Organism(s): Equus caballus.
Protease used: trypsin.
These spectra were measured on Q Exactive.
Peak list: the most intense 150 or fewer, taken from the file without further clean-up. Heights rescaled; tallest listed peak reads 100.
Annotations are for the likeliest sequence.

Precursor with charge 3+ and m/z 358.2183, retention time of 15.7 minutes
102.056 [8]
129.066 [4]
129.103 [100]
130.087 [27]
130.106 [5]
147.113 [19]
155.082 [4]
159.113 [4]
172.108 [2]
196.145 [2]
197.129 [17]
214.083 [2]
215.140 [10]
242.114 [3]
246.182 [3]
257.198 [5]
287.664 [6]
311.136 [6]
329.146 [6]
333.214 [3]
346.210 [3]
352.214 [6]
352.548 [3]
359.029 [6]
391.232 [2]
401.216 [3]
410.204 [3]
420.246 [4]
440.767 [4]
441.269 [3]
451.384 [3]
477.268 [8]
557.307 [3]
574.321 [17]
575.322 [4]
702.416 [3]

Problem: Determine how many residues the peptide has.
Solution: 10 amino acid residues.

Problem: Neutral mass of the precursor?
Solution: With 1.00728 as the proton mass, (m/z − 1.00728) × 3 = 1071.633 Da.

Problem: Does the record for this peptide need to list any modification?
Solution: None to report.

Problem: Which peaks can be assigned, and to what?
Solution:
y1-H2O 129.103
y1-NH3 130.087
y1 147.113
y6 574.321
a2 215.140
a1 102.056
y5 477.268
y6++ 287.664
internal PGSS 329.146
precursor-H2O+++ 352.214
y1-H2O 13C 130.106
y6 13C 575.322
y4 420.246
y2 246.182
y7 702.416
internal PGS 242.114
precursor-H2O+++ 13C 352.548
y3 333.214

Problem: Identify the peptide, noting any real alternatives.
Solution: ELKKPGSSVK, probability 99%